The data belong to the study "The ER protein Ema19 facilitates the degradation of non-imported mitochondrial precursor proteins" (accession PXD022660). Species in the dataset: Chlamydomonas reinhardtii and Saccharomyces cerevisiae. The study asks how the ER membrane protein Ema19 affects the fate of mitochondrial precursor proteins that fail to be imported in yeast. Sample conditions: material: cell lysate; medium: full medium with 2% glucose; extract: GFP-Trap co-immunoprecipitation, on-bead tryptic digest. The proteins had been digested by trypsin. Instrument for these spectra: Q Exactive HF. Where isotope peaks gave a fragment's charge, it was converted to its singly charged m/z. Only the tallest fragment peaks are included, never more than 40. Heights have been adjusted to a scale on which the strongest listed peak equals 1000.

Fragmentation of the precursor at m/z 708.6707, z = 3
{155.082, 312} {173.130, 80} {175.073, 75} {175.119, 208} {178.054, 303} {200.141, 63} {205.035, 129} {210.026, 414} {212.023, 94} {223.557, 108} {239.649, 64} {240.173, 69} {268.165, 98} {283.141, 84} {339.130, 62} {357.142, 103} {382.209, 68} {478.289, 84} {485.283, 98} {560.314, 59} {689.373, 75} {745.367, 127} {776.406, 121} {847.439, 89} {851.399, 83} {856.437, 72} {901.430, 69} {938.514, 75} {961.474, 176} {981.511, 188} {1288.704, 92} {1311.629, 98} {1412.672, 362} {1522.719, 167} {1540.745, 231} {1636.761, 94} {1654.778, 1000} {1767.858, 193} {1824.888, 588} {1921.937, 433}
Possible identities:
  DSPGINQTTNDITSSDRFR (near certain, 99%)
Molecular formula: C86H138N28O35; Calculated mass: 2122.9879 Da; Matched intensity: 68%; Bond coverage: 10 of 18; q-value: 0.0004; Taxon: Saccharomyces cerevisiae; Measured neutral mass: 2122.990 Da
Ions assigned:
- int. PG, 155.082
- a2, 175.073
- y1, 175.119
- y3(2+), 239.649
- int. PGI, 268.165
- b4-H2O, 339.130
- b4, 357.142
- int. PGIN, 382.209
- y3, 478.289
- y7-NH3, 851.399
- y17(2+), 961.474
- y8, 981.511
- y11, 1311.629
- y12, 1412.672
- y13-H2O, 1522.719
- y13, 1540.745
- y14-H2O, 1636.761
- y14, 1654.778
- y15, 1767.858
- y16, 1824.888
- y17, 1921.937